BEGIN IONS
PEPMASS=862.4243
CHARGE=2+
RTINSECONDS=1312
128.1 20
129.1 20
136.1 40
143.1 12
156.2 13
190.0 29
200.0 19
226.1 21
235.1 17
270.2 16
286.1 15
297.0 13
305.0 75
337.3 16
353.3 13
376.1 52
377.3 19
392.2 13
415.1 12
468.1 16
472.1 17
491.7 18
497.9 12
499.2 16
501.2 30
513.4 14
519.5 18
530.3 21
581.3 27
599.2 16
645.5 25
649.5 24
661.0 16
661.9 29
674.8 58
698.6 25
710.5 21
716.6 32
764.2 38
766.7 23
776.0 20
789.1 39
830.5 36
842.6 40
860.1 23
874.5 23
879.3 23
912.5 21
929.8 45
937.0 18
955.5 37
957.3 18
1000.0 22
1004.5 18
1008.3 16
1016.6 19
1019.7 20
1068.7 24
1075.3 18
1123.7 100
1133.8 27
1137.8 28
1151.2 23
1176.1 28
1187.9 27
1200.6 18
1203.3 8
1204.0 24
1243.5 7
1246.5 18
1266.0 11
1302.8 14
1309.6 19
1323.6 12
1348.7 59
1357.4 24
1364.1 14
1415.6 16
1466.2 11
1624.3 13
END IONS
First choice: (ac)-M(ox)DAPGAPAPAAAPSSARK (0.99)
Modifications: acetylation on the N-terminus and oxidation on M1; Elemental formula: C72H118N22O25S; Monoisotopic mass: 1722.8359 Da; Precursor mass error: -1.1 ppm; Explained intensity: 29%; Cleavages seen: 7 of 17; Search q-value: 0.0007; From protein: Rho-related GTP-binding protein RhoF (Rhof, Q8BYP3); Location: 1-18
Annotated peaks: 1123.7 = y12 | 305.0 = b2 | 1348.7 = y15 | 674.8 = y15++ | 376.1 = b3 | 955.5 = y10 | 716.6 = y7 | 190.0 = b1 | 645.5 = y6 | 710.5 = y16++ | 530.3 = b5 or y5-H2O | 377.3 = b3 isotope | 1008.3 = b11 | 286.1 = y2-NH3

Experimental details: The sample material stems from Mus musculus. Experimental condition: strain: Swiss; material: brain synaptic membrane fraction; time: postnatal day 15; extract: co-immunoprecipitation, on-bead tryptic digest. Proteins were subjected to digestion with trypsin. How were the spectra acquired? On Orbitrap Fusion, using HCD. Fragments were measured at unit resolution, so match them within 0.5 m/z.